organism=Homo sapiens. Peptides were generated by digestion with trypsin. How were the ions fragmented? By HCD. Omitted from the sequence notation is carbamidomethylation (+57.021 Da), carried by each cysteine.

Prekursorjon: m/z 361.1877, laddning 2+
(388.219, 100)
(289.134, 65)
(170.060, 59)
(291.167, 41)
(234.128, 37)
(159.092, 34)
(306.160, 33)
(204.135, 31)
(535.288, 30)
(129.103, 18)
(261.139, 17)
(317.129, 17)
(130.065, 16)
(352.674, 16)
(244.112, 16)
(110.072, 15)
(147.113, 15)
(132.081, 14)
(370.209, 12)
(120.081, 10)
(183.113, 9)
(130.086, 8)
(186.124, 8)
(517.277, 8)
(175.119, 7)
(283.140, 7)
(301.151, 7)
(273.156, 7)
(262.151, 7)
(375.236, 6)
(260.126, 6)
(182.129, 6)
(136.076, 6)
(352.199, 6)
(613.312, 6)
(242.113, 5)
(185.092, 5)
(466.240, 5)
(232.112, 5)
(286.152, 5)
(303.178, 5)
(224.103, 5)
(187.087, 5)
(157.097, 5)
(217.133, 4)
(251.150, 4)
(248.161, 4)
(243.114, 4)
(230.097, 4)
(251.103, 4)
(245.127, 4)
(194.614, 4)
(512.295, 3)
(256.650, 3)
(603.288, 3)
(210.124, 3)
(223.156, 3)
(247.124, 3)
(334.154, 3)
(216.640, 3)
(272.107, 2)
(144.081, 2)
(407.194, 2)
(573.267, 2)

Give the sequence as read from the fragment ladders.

Given a precursor m/z of 361.1877 and a charge of 2+, the neutral mass equals 720.361 Da.

y-ion series, C-terminus onward, starting at 19.018 (water plus a proton):
y1 147.113: +128.095 = K
y2 204.135: +57.022 = G
y3 291.167: +87.032 = S
y4 388.219: +97.052 = P
y5 535.288: +147.069 = F
Delta (MH+ - last y): 186.08 = W

So the match is WFPSGK, and its mass works out to 720.360 Da.

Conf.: confident
Fragment ions: 120.081 imm F; 129.103 y1-H2O; 130.086 y1-NH3; 147.113 y1; 157.097 int. PS-CO; 159.092 imm W; 185.092 int. PS; 186.124 y2-H2O; 194.614 y4++; 204.135 y2; 217.133 int. FP-CO; 224.103 int. PSG-H2O; 242.113 int. PSG; 245.127 int. FP; 273.156 y3-H2O; 291.167 y3; 306.160 a2; 334.154 b2; 352.674 precursor-NH3++; 370.209 y4-H2O; 388.219 y4; 517.277 y5-H2O; 535.288 y5